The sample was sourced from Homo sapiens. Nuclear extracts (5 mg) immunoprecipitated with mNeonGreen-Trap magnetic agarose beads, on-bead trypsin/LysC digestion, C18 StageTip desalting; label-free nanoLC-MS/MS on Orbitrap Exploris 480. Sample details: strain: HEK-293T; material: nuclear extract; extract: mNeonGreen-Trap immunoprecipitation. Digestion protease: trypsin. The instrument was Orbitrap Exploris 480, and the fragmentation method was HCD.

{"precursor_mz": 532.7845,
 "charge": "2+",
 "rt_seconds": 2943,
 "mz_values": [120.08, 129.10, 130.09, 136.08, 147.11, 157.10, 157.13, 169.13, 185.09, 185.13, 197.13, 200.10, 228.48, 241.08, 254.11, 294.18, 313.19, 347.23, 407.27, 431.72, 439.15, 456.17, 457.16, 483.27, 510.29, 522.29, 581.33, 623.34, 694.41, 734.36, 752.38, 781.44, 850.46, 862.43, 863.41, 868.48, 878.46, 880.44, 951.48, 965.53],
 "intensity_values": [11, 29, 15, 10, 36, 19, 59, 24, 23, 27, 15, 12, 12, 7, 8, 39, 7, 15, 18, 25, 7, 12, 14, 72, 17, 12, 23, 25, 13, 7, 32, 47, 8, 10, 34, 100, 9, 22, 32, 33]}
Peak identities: 120.08 (F immonium), 129.10 (y1-H2O), 130.09 (y1-NH3), 147.11 (y1), 157.13 (a2), 185.13 (b2), 200.10 (AQ internal), 294.18 (y2), 313.19 (b3), 407.27 (y3), 431.72 (y7-H2O²⁺), 522.29 (y4), 623.34 (y5), 752.38 (y6), 862.43 (y7-H2O), 863.41 (y7-NH3), 880.44 (y7), 951.48 (y8)
Peptide call: LAQETDIFK (prob. 0.99)
Chemical formula: C48H77N11O16; Calculated monoisotopic mass: 1063.5550 Da; Intensity explained: 47%; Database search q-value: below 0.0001; Protein's organism: Homo sapiens; Measured neutral mass: 1063.554 Da; Order taken from the database: none
Likely co-fragmented peptide: VPSSLAYSLK (2+), giving 197.13 (b2), 347.23 (y3), 510.29 (y4), 581.33 (y5), 694.41 (y6), 781.44 (y7), 868.48 (y8), 965.53 (y9)